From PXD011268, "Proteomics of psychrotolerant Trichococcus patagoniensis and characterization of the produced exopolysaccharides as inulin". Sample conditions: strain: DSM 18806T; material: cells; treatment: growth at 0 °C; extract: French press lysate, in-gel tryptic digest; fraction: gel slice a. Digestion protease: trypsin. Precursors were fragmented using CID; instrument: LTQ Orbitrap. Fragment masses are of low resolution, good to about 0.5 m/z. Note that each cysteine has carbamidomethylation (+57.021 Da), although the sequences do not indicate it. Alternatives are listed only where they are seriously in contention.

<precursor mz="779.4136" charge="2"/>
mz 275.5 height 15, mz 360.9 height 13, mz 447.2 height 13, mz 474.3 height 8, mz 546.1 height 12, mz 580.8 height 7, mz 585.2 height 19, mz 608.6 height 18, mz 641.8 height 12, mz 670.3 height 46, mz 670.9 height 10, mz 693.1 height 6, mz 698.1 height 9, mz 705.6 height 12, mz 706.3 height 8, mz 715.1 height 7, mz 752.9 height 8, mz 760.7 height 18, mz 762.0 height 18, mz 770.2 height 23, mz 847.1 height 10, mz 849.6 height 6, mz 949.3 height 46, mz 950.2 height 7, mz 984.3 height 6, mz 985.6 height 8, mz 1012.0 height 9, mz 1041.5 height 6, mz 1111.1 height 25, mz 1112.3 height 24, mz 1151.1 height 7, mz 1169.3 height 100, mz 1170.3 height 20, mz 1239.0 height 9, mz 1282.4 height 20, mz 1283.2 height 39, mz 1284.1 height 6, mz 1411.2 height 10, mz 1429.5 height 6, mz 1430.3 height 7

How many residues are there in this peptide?
15 residues long.

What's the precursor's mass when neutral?
M = (m/z − 1.00728) × 2 = 1556.813 Da.

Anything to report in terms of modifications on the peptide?
None to report.

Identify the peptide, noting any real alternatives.
* FAGIGYGQAFVGDKK (0.99)

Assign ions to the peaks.
447.2 → y4
546.1 → y5 +V
693.1 → y6 +F
949.3 → y9 +GQA
1169.3 → y11 +GY
585.2 → y11++
1282.4 → y12 +I
641.8 → y12++
670.3 → y13++ +G
705.6 → y14++ +A
1012.0 → b10
1283.2 → b13 +VGD
1411.2 → b14 +K
847.1 → b9-H2O
360.9 → a4
984.3 → a10
770.2 → precursor-H2O++
950.2 → y9 iso1
1170.3 → y11 iso1
1284.1 → b13 iso1

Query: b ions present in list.
b10, b13 and b14.

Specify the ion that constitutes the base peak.
At m/z 1169.3 the ion is y11, which denotes the last 11 residues (GYGQAFVGDKK), charge 1+.